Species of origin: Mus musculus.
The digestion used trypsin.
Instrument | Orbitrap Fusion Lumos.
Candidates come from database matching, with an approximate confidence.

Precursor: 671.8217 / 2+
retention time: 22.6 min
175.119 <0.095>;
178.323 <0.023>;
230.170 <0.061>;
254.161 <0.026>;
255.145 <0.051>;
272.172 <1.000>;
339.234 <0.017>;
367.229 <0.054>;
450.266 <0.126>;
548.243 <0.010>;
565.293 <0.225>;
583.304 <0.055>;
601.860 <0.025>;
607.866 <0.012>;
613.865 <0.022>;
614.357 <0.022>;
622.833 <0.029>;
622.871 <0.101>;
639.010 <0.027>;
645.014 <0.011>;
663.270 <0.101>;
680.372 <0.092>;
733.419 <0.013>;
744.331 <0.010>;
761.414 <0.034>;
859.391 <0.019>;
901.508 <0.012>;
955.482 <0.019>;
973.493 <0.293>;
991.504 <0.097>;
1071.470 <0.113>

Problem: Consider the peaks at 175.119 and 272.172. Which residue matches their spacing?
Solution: The spacing comes out at 97.053. That corresponds to proline (P), residue mass 97.053.

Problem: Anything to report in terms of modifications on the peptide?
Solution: Yes. What should be reported: a TMT 6/10/11-plex tag on the N-terminus and phosphorylation on T2.

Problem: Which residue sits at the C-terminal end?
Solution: Arginine, i.e. R.

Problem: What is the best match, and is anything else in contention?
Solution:
#1 (tmt)-HT(ph)DPVPDPR [confident]

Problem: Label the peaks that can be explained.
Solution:
y1: 175.119
cleaved tag: 230.170
y2-H2O: 254.161
y2-NH3: 255.145
y2: 272.172
a1: 339.234
b1: 367.229
b2-H3PO4: 450.266
b2: 548.243
b3-H3PO4: 565.293
parent-H3PO4(2+): 622.833
b3: 663.270
y6: 680.372
b5-H3PO4: 761.414
b5: 859.391
b7-H3PO4: 973.493
b7: 1071.470